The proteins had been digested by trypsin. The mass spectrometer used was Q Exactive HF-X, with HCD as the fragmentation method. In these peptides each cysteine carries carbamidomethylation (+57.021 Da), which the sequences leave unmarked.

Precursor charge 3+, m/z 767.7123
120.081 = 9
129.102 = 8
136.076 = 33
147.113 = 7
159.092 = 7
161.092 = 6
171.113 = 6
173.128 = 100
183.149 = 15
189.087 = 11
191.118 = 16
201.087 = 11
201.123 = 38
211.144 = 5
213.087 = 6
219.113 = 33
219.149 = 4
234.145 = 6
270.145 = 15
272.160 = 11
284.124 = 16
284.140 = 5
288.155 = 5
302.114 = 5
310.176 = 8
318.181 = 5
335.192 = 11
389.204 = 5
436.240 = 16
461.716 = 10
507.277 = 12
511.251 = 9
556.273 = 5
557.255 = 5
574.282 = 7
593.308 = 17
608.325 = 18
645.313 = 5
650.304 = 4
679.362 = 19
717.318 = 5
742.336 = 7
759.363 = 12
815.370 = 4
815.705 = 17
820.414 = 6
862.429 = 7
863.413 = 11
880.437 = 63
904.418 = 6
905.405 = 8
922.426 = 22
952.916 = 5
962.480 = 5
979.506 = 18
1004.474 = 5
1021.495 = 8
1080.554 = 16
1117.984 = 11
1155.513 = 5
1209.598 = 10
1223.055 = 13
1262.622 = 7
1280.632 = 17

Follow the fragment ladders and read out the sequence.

The uncharged mass of the precursor at m/z 767.7123 (3+) is 2300.115 Da.

With water plus a proton (19.018) as the starting point, the y ladder from the C-terminus reads:
y1 147.113: +128.095 = K
y2 234.145: +87.032 = S
y3 335.192: +101.047 = T
y4 436.240: +101.048 = T
y5 507.277: +71.037 = A
y6 608.325: +101.048 = T
y7 679.362: +71.037 = A
y9 880.437: +201.075 = maybe N + S; order not shown
y10 979.506: +99.069 = V
y11 1080.554: +101.048 = T
y12 1209.598: +129.044 = E
y13 1280.632: +71.034 = A
What remains between the final y ion and the whole peptide (MH+)? 1020.49 = residues not identified by this step

b ladder (N-terminus first), start = proton (1.007):
b2 189.087: +188.080 = maybe G + M, or S + T; order not shown
b3 288.155: +99.068 = V
b4 389.204: +101.049 = T
b6 574.282: +185.078 = maybe A + N, or G + Q; order not shown
b8 759.363: +185.081 = maybe A + N, or G + Q; order not shown
b9 922.426: +163.063 = Y
b10 1021.495: +99.069 = V

These steps get as far as [gap 188.080]VT[gap 185.078][gap 185.081]YVAETV[gap 201.075]ATATTSK, leaving the gaps open.

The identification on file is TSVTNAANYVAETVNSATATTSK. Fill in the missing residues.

The gap of 188.080 is TS, calculated 188.080.
The gap of 185.078 is NA, calculated 185.080.
The gap of 185.081 is AN, calculated 185.080.
The gap of 201.075 is NS, calculated 201.075.
Whole peptide: calculated 2300.113 Da, measured 2300.115.

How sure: almost certain
Peak labels: 147.113: y1, 234.145: y2, 335.192: y3, 436.240: y4, 507.277: y5, 608.325: y6, 679.362: y7, 880.437: y9, 979.506: y10, 1080.554: y11, 1209.598: y12, 1280.632: y13, 189.087: b2, 288.155: b3, 389.204: b4, 574.282: b6, 759.363: b8, 922.426: b9, 1021.495: b10, 129.102: y1-H2O, 862.429: y9-H2O, 863.413: y9-NH3, 962.480: y10-NH3, 1262.622: y13-H2O, 270.145: b3-H2O, 556.273: b6-H2O, 557.255: b6-NH3, 742.336: b8-NH3, 904.418: b9-H2O, 905.405: b9-NH3, 1004.474: b10-NH3, 161.092: a2, 171.113: int. VA, 173.128: int. VT-CO, 201.087: int. AE, 201.123: int. VT, 136.076: immonium Y